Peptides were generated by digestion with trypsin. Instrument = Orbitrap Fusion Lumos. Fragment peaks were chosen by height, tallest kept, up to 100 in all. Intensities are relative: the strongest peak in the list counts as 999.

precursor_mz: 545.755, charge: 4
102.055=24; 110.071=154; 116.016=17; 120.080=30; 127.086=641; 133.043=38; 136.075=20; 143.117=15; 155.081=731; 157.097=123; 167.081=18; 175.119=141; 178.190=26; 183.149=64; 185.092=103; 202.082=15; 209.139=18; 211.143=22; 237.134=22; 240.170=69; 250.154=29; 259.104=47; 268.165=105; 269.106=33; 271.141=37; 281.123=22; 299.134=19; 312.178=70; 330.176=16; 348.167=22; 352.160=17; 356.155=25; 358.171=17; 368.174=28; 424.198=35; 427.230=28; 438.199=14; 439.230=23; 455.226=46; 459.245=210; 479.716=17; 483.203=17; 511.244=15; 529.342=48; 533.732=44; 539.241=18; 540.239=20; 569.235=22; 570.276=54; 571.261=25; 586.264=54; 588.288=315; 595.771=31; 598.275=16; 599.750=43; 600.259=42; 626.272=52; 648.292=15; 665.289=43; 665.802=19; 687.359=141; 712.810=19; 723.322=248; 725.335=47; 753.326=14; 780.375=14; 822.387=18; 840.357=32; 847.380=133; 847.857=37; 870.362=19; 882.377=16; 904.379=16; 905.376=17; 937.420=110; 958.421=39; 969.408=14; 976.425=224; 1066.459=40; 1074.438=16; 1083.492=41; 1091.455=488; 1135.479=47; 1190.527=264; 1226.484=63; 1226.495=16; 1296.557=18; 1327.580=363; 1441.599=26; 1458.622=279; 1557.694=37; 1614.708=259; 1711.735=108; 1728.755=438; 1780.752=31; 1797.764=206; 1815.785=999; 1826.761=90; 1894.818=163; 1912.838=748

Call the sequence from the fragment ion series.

The 4+ precursor ion, m/z 545.755, has neutral mass 2178.991 Da.

y ladder, read from the C-terminal end, beginning with water plus a proton (19.018):
y1 175.119: +156.101 = R
y2 312.178: +137.059 = H
y3 459.245: +147.067 = F
y4 588.288: +129.043 = E
y5 687.359: +99.071 = V
y6 847.380: +160.021 = C(+57.02)
y7 976.425: +129.045 = E
y8 1091.455: +115.030 = D
y9 1190.527: +99.072 = V
y10 1327.580: +137.053 = H
y11 1458.622: +131.042 = M
y12 1557.694: +99.072 = V
y13 1614.708: +57.014 = G
y14 1728.755: +114.047 = N
y15 1815.785: +87.030 = S
y16 1912.838: +97.053 = P
Interval from the last y ion to the full peptide (MH+): 267.16 = residues left unassigned

The b series is read from the N-terminus and starts from a proton (1.007):
b2 155.081: +154.074 = tentatively G + P, order unknown
b3 268.165: +113.084 = L/I

The steps fix <gap 154.074>LPSNGVMHVDEC(cam)VEFHR, where a mass stands for residues that they leave open. I and L are not distinguished.

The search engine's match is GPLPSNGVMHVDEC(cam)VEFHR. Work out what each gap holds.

The gap of 154.074 is GP, calculated 154.074.
The whole peptide comes to 2178.994 Da, against 2178.991 measured.

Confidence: secure
Ion assignments:
| m/z | ion |
|---|---|
| 102.055 | immonium E |
| 110.071 | immonium H |
| 120.080 | immonium F |
| 127.086 | a2 |
| 133.043 | immonium C(cam) |
| 155.081 | b2 |
| 157.097 | int. GV |
| 167.081 | int. PS-H2O |
| 175.119 | y1 |
| 183.149 | int. PL-CO |
| 185.092 | int. PS |
| 202.082 | int. SN |
| 209.139 | int. HV-CO |
| 211.143 | int. PL |
| 237.134 | int. HV |
| 240.170 | a3 |
| 250.154 | b3-H2O |
| 259.104 | int. SNG |
| 268.165 | b3 |
| 269.106 | int. MH |
| 271.141 | int. NGV |
| 281.123 | int. PSN-H2O |
| 299.134 | int. PSN |
| 312.178 | y2 |
| 352.160 | int. HVD |
| 356.155 | int. PSNG |
| 358.171 | int. SNGV |
| 368.174 | int. VMH |
| 424.198 | y6^2 |
| 455.226 | int. PSNGV |
| 459.245 | y3 |
| 479.716 | y7-H2O^2 |
| 483.203 | int. MHVD |
| 570.276 | y4-H2O |
| 571.261 | y4-NH3 |
| 586.264 | int. PSNGVM |
| 588.288 | y4 |
| 595.771 | y9^2 |
| 687.359 | y5 |
| 847.380 | y6 |
| 958.421 | y7-H2O |
| 976.425 | y7 |
| 1074.438 | y8-NH3 |
| 1091.455 | y8 |
| 1190.527 | y9 |
| 1327.580 | y10 |
| 1441.599 | y11-NH3 |
| 1458.622 | y11 |
| 1557.694 | y12 |
| 1614.708 | y13 |
| 1711.735 | y14-NH3 |
| 1728.755 | y14 |
| 1797.764 | y15-H2O |
| 1815.785 | y15 |
| 1894.818 | y16-H2O |
| 1912.838 | y16 |